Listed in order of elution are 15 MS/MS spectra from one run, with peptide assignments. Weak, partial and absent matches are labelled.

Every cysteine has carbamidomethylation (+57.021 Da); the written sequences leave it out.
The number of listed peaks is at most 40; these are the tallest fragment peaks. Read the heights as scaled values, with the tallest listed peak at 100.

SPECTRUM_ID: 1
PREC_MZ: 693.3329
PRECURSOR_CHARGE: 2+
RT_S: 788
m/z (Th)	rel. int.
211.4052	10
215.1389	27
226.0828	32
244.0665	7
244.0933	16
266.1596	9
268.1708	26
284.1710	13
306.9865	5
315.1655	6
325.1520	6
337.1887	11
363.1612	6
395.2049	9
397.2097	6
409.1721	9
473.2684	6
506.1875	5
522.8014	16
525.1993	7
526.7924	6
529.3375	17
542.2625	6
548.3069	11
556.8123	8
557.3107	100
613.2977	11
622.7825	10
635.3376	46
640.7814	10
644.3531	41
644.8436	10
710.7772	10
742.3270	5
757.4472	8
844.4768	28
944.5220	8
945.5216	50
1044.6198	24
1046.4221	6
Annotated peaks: 244.0933 is b3-H3PO4 | 268.1708 is y2 | 397.2097 is y3 | 473.2684 is y8++ | 522.8014 is y9++ | 529.3375 is y4 | 557.3107 is y10-H3PO4++ | 644.3531 is y5 | 757.4472 is y6 | 844.4768 is y7 | 945.5216 is y8
Sequence: SSS(ph)VTSIDK(+4)ESR(+6)
Confidence: probable
Mods: phosphorylation on S3, a SILAC label on K9 and a heavy SILAC label on R12
Chemical formula: C45[13C]6H87[2H]4N16O26P
Mass error: +2.3 ppm
Share of listed intensity explained: 49%
Order not shown by the fragments: S1-S3, S11-R12

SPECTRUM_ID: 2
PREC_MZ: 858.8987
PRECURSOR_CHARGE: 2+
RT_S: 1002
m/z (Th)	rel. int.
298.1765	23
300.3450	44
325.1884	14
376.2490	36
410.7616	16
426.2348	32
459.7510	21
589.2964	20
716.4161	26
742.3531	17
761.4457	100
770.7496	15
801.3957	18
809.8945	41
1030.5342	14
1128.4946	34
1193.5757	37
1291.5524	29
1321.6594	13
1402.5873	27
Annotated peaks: 298.1765 is b3 | 325.1884 is int PVQ | 376.2490 is y3 | 426.2348 is b4 | 589.2964 is b5 | 1128.4946 is y9 | 1193.5757 is y10-H3PO4 | 1291.5524 is y10 | 1402.5873 is y11-NH3
Sequence: TPVQYSQQQNS(ph)PQK(+4)
Confidence: favoured
Competing matches: TPVQYS(ph)QQQNSPQK(+4) [outside chance]
The fragments leave the site open.

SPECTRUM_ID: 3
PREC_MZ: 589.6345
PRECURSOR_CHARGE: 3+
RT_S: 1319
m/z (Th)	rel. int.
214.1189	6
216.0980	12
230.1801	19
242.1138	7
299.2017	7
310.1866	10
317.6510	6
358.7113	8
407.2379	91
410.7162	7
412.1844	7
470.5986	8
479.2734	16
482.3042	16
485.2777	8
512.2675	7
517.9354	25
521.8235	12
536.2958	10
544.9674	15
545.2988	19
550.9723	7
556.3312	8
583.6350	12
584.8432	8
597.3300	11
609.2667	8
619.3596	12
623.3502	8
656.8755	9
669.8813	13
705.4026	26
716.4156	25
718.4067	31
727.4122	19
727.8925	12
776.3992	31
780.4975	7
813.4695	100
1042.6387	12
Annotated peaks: 216.0980 is b2 | 230.1801 is int PK(+4) | 242.1138 is int SPG | 310.1866 is y5++ | 358.7113 is y6++ | 407.2379 is y7++ | 482.3042 is y4 | 517.9354 is y14+++ | 521.8235 is y9++ | 556.3312 is y10-H3PO4++ | 583.6350 is precursor-H2O+++ | 619.3596 is y5 | 716.4156 is y6 | 727.4122 is y14-H3PO4++ | 776.3992 is y14++ | 813.4695 is y7 | 1042.6387 is y9
Sequence: QSPGSTS(ph)PK(+4)PPHTLSR(+6)
Confidence: probable
Mods: phosphorylation on S7, a SILAC label on K9 and a heavy SILAC label on R16
Chemical formula: C65[13C]6H114[2H]4N23O27P
Mass error: +3.3 ppm
Share of listed intensity explained: 62%
Order not shown by the fragments: Q1-S2, P3-S7, P8-K9, T13-R16

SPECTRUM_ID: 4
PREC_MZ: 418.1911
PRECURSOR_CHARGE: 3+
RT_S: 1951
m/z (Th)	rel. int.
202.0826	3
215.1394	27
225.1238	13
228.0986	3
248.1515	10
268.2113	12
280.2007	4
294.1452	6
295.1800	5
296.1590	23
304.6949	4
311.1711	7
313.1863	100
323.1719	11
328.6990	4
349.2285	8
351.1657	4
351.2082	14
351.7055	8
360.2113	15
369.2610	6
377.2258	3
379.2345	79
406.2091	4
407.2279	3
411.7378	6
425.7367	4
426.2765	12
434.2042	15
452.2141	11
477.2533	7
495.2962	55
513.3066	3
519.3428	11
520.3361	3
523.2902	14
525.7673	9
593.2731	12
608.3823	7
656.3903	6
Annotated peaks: 202.0826 is b2 | 328.6990 is y6++ | 349.2285 is y3 | 351.1657 is y9+++ | 377.2258 is y7++ | 411.7378 is y8-H3PO4++ | 452.2141 is b9-H3PO4++ | 477.2533 is y9-H3PO4++ | 519.3428 is y5 | 656.3903 is y6
Sequence: SNMS(ph)PHGLPAR(+6)
Confidence: probable
Mods: phosphorylation on S4 and a heavy SILAC label on R11
Chemical formula: C42[13C]6H80N17O18PS
Mass error: -1.0 ppm
Share of listed intensity explained: 11%
Order not shown by the fragments: S1-N2, M3-S4, G7-L8, P9-R11

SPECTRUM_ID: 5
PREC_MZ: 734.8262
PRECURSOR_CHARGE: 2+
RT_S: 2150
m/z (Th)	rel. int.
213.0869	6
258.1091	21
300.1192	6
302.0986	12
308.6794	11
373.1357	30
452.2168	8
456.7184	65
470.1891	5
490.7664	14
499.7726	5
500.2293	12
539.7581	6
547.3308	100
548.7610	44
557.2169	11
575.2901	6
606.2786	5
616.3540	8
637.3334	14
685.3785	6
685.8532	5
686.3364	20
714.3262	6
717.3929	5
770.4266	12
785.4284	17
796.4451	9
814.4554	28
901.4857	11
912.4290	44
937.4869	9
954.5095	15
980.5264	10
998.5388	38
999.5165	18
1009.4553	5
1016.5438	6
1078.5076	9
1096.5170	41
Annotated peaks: 213.0869 is int DP | 258.1091 is b3 | 300.1192 is int DPS | 302.0986 is int DAD | 373.1357 is b4 | 456.7184 is y8++ | 470.1891 is b5 | 499.7726 is y10-H3PO4++ | 500.2293 is y9++ | 539.7581 is y10-H2O++ | 547.3308 is y5 | 548.7610 is y10++ | 557.2169 is b6 | 606.2786 is y11++ | 616.3540 is y6-H3PO4 | 714.3262 is y6 | 717.3929 is y7-H3PO4 | 814.4554 is y8-H3PO4 | 901.4857 is y9-H3PO4 | 912.4290 is y8 | 998.5388 is y10-H3PO4 | 1078.5076 is y10-H2O | 1096.5170 is y10
Sequence: ADADPSPTS(ph)PPTAR(+6)
Confidence: secure
Mods: phosphorylation on S9 and a heavy SILAC label on R14
Chemical formula: C51[13C]6H92N17O26P
Mass error: +2.7 ppm
Share of listed intensity explained: 73%
Order not shown by the fragments: A1-A3, P7-T8, P10-R14

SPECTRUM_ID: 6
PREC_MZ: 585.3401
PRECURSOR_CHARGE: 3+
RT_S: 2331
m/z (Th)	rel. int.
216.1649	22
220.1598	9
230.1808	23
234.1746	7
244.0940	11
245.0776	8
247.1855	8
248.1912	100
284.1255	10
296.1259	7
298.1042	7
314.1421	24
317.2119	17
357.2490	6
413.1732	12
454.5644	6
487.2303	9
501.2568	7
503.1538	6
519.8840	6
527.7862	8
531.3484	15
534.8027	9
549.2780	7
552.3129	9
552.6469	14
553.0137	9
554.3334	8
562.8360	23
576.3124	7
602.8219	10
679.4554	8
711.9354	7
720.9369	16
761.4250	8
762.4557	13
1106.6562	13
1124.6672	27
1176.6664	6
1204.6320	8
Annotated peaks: 216.1649 is b2-H3PO4 | 220.1598 is int SK(+4) | 230.1808 is y2-H2O | 248.1912 is y2 | 314.1421 is b2 | 317.2119 is int PSK(+4) | 531.3484 is y5 | 562.8360 is y11++ | 711.9354 is y14-H2O++ | 720.9369 is y14++ | 762.4557 is y15-H3PO4++ | 1106.6562 is y11-H2O | 1124.6672 is y11
Sequence: K(+4)T(ph)PSK(+4)PPAQLSPSVPK(+4)
Confidence: uncertain
Competing matches: K(+4)TPSK(+4)PPAQLS(ph)PSVPK(+4) [outside chance]; K(+4)TPS(ph)K(+4)PPAQLSPSVPK(+4) [outside chance]
The fragments leave the site open.

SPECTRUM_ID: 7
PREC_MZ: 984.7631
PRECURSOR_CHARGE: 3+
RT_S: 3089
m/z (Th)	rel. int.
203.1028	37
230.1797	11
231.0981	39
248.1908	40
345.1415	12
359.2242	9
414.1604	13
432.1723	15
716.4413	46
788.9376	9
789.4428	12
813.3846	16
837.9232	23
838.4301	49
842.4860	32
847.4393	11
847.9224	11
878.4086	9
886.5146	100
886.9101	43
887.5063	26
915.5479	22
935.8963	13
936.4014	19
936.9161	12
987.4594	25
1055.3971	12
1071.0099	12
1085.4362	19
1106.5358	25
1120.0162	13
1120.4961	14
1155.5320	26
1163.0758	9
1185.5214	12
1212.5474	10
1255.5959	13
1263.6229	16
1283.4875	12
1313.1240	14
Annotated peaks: 203.1028 is a2 | 230.1797 is y2-H2O | 231.0981 is b2 | 248.1908 is y2 | 345.1415 is b3 | 359.2242 is y3-H2O | 414.1604 is b4-H2O | 432.1723 is b4 | 813.3846 is y14-H3PO4++ | 987.4594 is y9-H3PO4 | 1085.4362 is y9 | 1120.0162 is y19-H3PO4++ | 1155.5320 is y20-H3PO4++
Sequence: TENSLANENQQPIK(+4)S(ph)EPES(ph)EGEEPK(+4)
Confidence: probable
Mods: a SILAC label on K14, phosphorylation on S15, phosphorylation on S19 and a SILAC label on K25
Chemical formula: C114H176[2H]8N32O55P2
Mass error: +3.8 ppm
Share of listed intensity explained: 32%
Order not shown by the fragments: T1-E2, L5-E16, P17-E23, P24-K25

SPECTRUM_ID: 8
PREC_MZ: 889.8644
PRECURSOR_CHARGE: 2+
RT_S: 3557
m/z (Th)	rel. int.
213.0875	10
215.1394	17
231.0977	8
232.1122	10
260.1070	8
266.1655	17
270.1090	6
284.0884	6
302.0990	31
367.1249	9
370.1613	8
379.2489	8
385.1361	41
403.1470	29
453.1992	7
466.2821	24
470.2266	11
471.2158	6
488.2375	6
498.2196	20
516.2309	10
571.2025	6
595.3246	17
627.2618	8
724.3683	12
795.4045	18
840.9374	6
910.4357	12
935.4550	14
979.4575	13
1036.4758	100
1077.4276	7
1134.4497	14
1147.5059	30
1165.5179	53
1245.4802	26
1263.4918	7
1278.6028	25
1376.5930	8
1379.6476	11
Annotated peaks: 213.0875 is int ET-H2O | 215.1394 is int TL | 231.0977 is int ET | 266.1655 is y2 | 284.0884 is b3-H2O | 302.0990 is b3 | 379.2489 is y3 | 385.1361 is b4-H2O | 403.1470 is b4 | 466.2821 is y4 | 488.2375 is a5 | 498.2196 is b5-H2O | 516.2309 is b5 | 595.3246 is y5 | 627.2618 is b6-H2O | 724.3683 is y6 | 795.4045 is y7 | 910.4357 is y8 | 979.4575 is y9-H3PO4 | 1036.4758 is y10-H3PO4 | 1077.4276 is y9 | 1134.4497 is y10 | 1165.5179 is y11-H3PO4 | 1245.4802 is y11-H2O | 1263.4918 is y11 | 1278.6028 is y12-H3PO4 | 1379.6476 is y13-H3PO4
Sequence: DGETLEGS(ph)DAEESLDK(+4)
Confidence: secure
Mods: phosphorylation on S8 and a SILAC label on K16
Chemical formula: C67H104[2H]4N17O37P
Mass error: +3.5 ppm
Share of listed intensity explained: 81%
Order not shown by the fragments: D1-E3, D15-K16

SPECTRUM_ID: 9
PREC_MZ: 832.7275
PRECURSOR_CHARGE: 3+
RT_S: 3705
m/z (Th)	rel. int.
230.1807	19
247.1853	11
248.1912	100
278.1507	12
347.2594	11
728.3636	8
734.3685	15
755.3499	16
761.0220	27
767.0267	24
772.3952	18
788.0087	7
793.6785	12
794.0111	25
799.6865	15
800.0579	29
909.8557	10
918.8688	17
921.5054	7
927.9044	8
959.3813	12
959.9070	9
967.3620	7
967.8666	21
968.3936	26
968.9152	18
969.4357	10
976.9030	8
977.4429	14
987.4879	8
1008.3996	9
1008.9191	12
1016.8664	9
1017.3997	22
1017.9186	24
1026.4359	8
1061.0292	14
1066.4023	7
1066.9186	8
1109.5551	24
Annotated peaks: 278.1507 is b3-H3PO4 | 800.0579 is precursor-H3PO4+++ | 921.5054 is y8 | 987.4879 is y17++ | 1061.0292 is y18++ | 1109.5551 is y19++
Sequence: T(ph)PPFSESEEQLHLHDAGMK(+4)PR(+6)
Confidence: uncertain

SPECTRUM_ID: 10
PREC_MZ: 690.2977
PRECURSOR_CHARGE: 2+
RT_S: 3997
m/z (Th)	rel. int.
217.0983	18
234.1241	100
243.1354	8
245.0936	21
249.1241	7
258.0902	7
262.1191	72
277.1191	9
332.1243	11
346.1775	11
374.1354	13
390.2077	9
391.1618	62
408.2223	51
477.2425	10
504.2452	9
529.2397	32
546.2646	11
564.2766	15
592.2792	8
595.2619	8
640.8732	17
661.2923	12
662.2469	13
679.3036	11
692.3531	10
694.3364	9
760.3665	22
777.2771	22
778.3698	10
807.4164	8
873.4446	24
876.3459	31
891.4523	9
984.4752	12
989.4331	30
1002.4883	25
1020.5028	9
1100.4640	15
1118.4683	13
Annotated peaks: 234.1241 is a2 | 243.1354 is int EL | 245.0936 is b2-NH3 | 249.1241 is int FE-CO | 258.0902 is int PC | 262.1191 is b2 | 277.1191 is int FE | 374.1354 is b3-NH3 | 390.2077 is y3-H2O | 391.1618 is b3 | 408.2223 is y3 | 477.2425 is y4-H3PO4 | 504.2452 is b4 | 564.2766 is y5-H3PO4 | 662.2469 is y5 | 679.3036 is y6-H3PO4 | 777.2771 is y6 | 778.3698 is y7-H3PO4 | 876.3459 is y7 | 891.4523 is y8-H3PO4 | 989.4331 is y8 | 1020.5028 is y9-H3PO4 | 1100.4640 is y9-H2O | 1118.4683 is y9
Sequence: NFELVDSS(ph)PCK(+4)
Confidence: probable
Competing matches: NFELVDS(ph)SPCK(+4) [outside chance]
The fragments leave the site open.
Mods: phosphorylation on S8 and a SILAC label on K11
Chemical formula: C55H83[2H]4N14O23PS
Mass error: +2.2 ppm
Share of listed intensity explained: 70%
Order not shown by the fragments: N1-F2, S7-S8, P9-K11

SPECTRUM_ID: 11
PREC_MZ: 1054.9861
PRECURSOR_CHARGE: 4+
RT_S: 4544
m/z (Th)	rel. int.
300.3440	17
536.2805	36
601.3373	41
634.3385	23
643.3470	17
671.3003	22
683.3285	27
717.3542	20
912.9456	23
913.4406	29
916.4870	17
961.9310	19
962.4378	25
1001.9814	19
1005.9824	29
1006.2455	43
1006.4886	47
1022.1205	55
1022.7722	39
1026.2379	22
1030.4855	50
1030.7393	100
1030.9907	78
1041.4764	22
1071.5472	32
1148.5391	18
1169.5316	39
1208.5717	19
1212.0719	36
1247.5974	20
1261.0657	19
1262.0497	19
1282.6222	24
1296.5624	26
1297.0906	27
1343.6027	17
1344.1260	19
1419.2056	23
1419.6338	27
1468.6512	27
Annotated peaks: 536.2805 is b10-H3PO4++ | 643.3470 is b12-H3PO4++ | 683.3285 is b12-H2O++ | 717.3542 is y12++ | 912.9456 is y17-H3PO4++ | 913.4406 is y17-H3PO4++ iso1 | 961.9310 is y17++ | 962.4378 is y17++ iso1 | 1030.4855 is precursor-H3PO4++++ | 1030.7393 is precursor-H3PO4++++ iso1 | 1030.9907 is precursor-H3PO4++++ iso2 | 1041.4764 is b9 | 1071.5472 is b10-H3PO4 | 1169.5316 is b10 | 1208.5717 is y10 | 1212.0719 is y23-H3PO4++ | 1247.5974 is y24-H3PO4++ | 1261.0657 is y23++ | 1282.6222 is b11 | 1296.5624 is y24++ | 1343.6027 is b26-H3PO4++
Sequence: VER(+6)LSS(ph)GPEQITLEASSTEGHPGAPS(ph)PQHTDQTEAFQK(+4)
Confidence: outside chance
Competing matches: VER(+6)LS(ph)SGPEQITLEASSTEGHPGAPS(ph)PQHTDQTEAFQK(+4) [outside chance]
The fragments leave the site open.

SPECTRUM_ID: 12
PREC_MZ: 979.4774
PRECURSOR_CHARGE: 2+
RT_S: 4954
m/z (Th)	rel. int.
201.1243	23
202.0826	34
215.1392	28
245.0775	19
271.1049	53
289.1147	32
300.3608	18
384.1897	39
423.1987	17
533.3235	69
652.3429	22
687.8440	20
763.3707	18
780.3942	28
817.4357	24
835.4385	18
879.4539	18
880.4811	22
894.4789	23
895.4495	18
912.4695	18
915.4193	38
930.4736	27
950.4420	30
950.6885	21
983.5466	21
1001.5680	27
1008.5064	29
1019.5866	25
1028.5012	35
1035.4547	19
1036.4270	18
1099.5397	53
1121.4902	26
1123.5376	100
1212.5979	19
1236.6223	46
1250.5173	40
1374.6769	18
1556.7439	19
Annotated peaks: 202.0826 is b2 | 271.1049 is b3-H2O | 289.1147 is b3 | 384.1897 is b4-H2O | 533.3235 is y5 | 817.4357 is y8-H3PO4 | 915.4193 is y8 | 930.4736 is precursor-H3PO4++ | 1001.5680 is y10-H3PO4 | 1028.5012 is y9 | 1099.5397 is y10 | 1212.5979 is y11 | 1556.7439 is y14
Sequence: SNSLSEQLAINTS(ph)PDAVK(+4)
Confidence: probable
Mods: phosphorylation on S13 and a SILAC label on K18
Chemical formula: C78H129[2H]4N22O34P
Mass error: +3.0 ppm
Share of listed intensity explained: 40%
Order not shown by the fragments: S1-N2, S5-Q7, N11-S13, P14-K18

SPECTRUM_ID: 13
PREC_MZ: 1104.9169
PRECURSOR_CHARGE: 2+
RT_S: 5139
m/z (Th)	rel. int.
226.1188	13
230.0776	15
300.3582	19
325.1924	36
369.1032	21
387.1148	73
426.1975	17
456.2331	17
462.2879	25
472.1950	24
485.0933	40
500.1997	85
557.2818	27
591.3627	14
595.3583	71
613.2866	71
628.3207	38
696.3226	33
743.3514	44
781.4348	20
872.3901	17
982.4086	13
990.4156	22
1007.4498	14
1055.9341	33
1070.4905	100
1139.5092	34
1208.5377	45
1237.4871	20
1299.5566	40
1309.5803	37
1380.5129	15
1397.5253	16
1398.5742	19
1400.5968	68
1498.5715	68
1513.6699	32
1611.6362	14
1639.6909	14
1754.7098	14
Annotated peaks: 325.1924 is y3 | 387.1148 is b4-H3PO4 | 456.2331 is y4 | 485.0933 is b4 | 500.1997 is b5-H3PO4 | 557.2818 is y5 | 613.2866 is b6-H3PO4 | 628.3207 is y6 | 743.3514 is y7 | 872.3901 is y8 | 1055.9341 is precursor-H3PO4++ | 1070.4905 is y10 | 1139.5092 is y11-H3PO4 | 1237.4871 is y11 | 1299.5566 is y12-H3PO4 | 1397.5253 is y12 | 1400.5968 is y13-H3PO4 | 1498.5715 is y13 | 1513.6699 is y14-H3PO4 | 1611.6362 is y14
Sequence: S(ph)DSDLLTCS(ph)PTEDATMGSR(+6)
Confidence: uncertain
Competing matches: SDS(ph)DLLTCS(ph)PTEDATMGSR(+6) [uncertain]
The fragments leave the site open.

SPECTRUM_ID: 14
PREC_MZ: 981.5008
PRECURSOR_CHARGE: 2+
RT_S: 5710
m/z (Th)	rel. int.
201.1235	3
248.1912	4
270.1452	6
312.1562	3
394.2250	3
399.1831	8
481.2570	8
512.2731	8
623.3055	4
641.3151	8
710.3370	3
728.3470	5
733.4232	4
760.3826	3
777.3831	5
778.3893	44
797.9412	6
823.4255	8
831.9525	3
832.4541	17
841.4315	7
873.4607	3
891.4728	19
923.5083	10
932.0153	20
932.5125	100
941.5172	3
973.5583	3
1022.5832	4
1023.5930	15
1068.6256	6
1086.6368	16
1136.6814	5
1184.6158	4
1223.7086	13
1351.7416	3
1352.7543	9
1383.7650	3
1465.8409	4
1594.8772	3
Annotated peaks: 201.1235 is b2 | 270.1452 is b3-H3PO4 | 394.2250 is y3 | 399.1831 is b4-H3PO4 | 481.2570 is y4 | 512.2731 is b5-H3PO4 | 641.3151 is b6-H3PO4 | 728.3470 is b7-H3PO4 | 733.4232 is y13++ | 760.3826 is y7-H2O | 778.3893 is y7 | 797.9412 is y14++ | 832.4541 is y15-H3PO4++ | 841.4315 is b8-H3PO4 | 873.4607 is y8-H2O | 891.4728 is y8 | 932.5125 is precursor-H3PO4++ | 973.5583 is b9-H3PO4 | 1023.5930 is y9 | 1086.6368 is b10-H3PO4 | 1136.6814 is y10 | 1184.6158 is b10 | 1223.7086 is y11 | 1352.7543 is y12 | 1383.7650 is b13-H3PO4 | 1465.8409 is y13 | 1594.8772 is y14
Sequence: SLS(ph)ELESLK(+4)LPAESNEK(+4)
Confidence: secure
Mods: phosphorylation on S3, a SILAC label on K9 and a SILAC label on K17
Chemical formula: C80H129[2H]8N20O34P
Mass error: +1.3 ppm
Share of listed intensity explained: 81%
Order not shown by the fragments: S1-L2, P11-E13, N15-K17

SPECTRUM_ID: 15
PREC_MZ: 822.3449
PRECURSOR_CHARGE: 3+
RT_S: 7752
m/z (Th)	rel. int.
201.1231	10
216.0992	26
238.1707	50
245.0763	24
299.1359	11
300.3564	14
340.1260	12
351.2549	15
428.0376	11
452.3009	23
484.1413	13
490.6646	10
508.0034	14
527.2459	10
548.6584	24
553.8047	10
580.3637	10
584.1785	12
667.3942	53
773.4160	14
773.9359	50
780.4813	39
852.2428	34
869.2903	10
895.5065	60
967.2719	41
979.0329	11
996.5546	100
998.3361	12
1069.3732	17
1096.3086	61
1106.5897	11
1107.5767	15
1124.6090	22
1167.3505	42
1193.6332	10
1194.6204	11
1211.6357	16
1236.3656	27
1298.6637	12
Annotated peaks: 201.1231 is int LS | 216.0992 is int SQ | 238.1707 is y2 | 245.0763 is int ED | 340.1260 is b3 | 351.2549 is y3 | 452.3009 is y4 | 484.1413 is b8++ | 548.6584 is b9++ | 553.8047 is y10-H2O++ | 580.3637 is y5 | 584.1785 is b10++ | 667.3942 is y6 | 780.4813 is y7 | 852.2428 is b7 | 869.2903 is b8-H3PO4 | 895.5065 is y8 | 967.2719 is b8 | 996.5546 is y9 | 998.3361 is b9-H3PO4 | 1069.3732 is b10-H3PO4 | 1096.3086 is b9 | 1106.5897 is y10-H2O | 1107.5767 is y10-NH3 | 1124.6090 is y10 | 1167.3505 is b10 | 1193.6332 is y11-H2O | 1194.6204 is y11-NH3 | 1211.6357 is y11 | 1236.3656 is b11-H2O | 1298.6637 is y12
Sequence: DSHS(ph)SEEDEASSQTDLSQTISK(+4)
Confidence: uncertain
Competing matches: DSHSS(ph)EEDEASSQTDLSQTISK(+4) [uncertain]
The fragments leave the site open.

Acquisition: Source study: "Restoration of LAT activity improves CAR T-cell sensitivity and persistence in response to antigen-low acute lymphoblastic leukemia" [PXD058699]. The biological material was derived from Homo sapiens. Proteolytic enzyme: trypsin. MS/MS on Q Exactive HF-X, fragmentation by HCD.